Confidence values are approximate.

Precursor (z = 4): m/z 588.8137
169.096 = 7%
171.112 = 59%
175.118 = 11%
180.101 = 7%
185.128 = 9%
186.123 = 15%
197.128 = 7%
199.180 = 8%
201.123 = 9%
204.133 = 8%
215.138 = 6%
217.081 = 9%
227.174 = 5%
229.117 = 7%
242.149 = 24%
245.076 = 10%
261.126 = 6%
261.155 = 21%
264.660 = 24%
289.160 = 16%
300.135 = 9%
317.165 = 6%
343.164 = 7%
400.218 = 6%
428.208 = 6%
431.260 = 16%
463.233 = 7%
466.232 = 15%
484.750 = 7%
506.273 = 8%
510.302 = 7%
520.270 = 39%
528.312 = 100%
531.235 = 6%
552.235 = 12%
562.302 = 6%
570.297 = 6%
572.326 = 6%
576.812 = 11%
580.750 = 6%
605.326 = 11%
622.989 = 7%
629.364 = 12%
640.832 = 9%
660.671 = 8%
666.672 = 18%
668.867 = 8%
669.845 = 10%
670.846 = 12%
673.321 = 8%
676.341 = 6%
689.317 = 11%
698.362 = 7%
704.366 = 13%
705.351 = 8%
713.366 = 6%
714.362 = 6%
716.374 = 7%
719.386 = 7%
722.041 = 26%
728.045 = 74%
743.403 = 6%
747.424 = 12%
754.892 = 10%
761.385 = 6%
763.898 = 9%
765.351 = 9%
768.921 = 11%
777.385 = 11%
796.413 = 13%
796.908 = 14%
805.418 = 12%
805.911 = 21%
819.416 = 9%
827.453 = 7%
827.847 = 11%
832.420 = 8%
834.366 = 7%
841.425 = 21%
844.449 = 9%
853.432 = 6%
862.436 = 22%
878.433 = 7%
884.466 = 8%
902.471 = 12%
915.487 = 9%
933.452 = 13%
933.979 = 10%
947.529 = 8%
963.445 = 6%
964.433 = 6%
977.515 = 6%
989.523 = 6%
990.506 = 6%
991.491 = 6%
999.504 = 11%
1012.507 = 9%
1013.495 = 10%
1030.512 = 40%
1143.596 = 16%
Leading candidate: AVAIMK(cam)ASATAHIGETNTPGLGGK
How sure: 85%
Alternatives: AVAIM(cam)KASATAHIGETNTPGLGGK 5%
Localization is not certain.
Modified residues: carbamidomethylation on K6; Calculated monoisotopic mass: 2351.2267 Da; Intensity explained: 54%; Bond coverage: 16 of 23; Precursor neutral mass: 2351.226 Da; Residues the ladder does not order: A1-V2, S8-A11, G14-E15, G20-L21, G23-K24
Fragment annotation (top candidate):
mz,ion
171.112,b2
185.128,internal-AI
186.123,y2-H2O
204.133,y2
242.149,b3
261.155,y3
264.660,y6++
317.165,internal-MK(cam)
431.260,y5
528.312,y6
605.326,b12++
622.989,y19+++
629.364,y7
640.832,y13++
666.672,y20+++
704.366,y21+++
728.045,y22+++
743.403,y8
754.892,b15++
796.413,b16-H2O++
796.908,b16-NH3++
805.418,b16++
805.911,y17++
832.420,y18-H2O++
841.425,y18++
844.449,y9
853.432,b17-H2O++
862.436,b17++
933.979,y19++
990.506,y20-H2O++
999.504,y20++
1012.507,y11-H2O
1013.495,y11-NH3
1030.512,y11
1143.596,y12

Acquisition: Sample conditions: organism: Synechococcus; treatment: cyanophage infection. Cleavage enzyme: trypsin. These are HCD spectra acquired on Q Exactive.